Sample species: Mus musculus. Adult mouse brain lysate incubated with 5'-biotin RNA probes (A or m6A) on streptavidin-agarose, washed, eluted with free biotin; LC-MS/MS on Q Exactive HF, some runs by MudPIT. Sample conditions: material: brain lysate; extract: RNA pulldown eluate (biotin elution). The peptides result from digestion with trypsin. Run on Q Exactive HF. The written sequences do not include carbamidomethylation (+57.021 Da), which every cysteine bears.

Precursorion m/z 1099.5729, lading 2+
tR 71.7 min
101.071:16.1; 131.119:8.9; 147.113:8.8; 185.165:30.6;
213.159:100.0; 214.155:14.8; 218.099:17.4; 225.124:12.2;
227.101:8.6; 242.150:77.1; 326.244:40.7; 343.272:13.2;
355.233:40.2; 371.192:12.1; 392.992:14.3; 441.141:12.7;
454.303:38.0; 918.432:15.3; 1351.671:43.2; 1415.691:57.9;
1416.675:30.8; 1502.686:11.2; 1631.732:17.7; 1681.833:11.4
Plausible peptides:
* VILQLESPESALSM(+15.99)YNFLK: fairly confident
Calculated mass: 2197.1341 Da
Matched intensity: 70%
Cleavages seen: 6 of 18
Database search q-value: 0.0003
Observed mass: 2197.131 Da
Identified fragments: imm. Q = 101.07, y1 = 147.11, a2 = 185.17, b2 = 213.16, internal-LQ-CO = 214.16, internal-PE = 227.10, internal-LQ = 242.15, b3 = 326.24, internal-ILQ = 355.23, internal-QLE = 371.19, b4 = 454.30, y7 = 918.43, y12 = 1415.69